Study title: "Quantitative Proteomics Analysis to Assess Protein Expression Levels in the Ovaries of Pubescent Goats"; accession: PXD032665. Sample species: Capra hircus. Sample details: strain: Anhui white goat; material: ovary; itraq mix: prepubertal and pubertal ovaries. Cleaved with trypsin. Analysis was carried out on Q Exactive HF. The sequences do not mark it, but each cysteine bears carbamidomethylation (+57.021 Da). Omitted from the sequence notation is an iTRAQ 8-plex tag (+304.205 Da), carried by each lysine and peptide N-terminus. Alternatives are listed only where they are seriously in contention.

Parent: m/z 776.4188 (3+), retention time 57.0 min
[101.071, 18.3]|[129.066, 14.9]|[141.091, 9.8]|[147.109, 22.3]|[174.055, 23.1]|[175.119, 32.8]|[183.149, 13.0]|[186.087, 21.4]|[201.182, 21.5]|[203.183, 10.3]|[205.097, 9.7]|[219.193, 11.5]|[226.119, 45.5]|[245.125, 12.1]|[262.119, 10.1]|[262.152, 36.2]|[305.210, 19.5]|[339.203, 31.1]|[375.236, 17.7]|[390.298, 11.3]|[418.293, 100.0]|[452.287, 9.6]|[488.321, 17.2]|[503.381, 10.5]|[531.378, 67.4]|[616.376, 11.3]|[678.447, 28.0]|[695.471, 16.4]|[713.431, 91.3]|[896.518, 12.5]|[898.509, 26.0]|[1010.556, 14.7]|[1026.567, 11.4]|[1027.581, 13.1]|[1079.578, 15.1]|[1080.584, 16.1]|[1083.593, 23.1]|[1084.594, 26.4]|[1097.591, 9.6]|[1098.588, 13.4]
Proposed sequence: LLFW(+31.99)GGSFGGAGQPQLISR (confidence 90%)
Monoisotopic mass: 2326.2377 Da
Error: -1.3 ppm
Bonds covered: 15 of 18
Neutral mass: 2326.235 Da
Marked peaks: 175.12 is y1 +R | 262.15 is y2 +S | 375.24 is y3 +I | 488.32 is y4 +L | 616.38 is y5 +Q | 713.43 is y6 +P | 898.51 is y8 +GQ | 1026.57 is y10 +GA | 1083.59 is y11 +G | 418.29 is b1 +L | 531.38 is b2 +L | 678.45 is b3 +F | 896.52 is b4 +W(+31.99) | 1010.56 is b6 +GG | 1097.59 is b7 +S | 245.13 is y2-NH3 | 1079.58 is b7-H2O | 390.30 is a1 | 503.38 is a2 | 129.07 is internal-GA | 186.09 is internal-GQ | 205.10 is internal-FG | 226.12 is internal-QP | 262.12 is internal-FGG | 339.20 is internal-PQL | 452.29 is internal-PQLI | 101.07 is immonium Q | 305.21 is tag ion | 1080.58 is b7-H2O isotope | 1084.59 is y11 isotope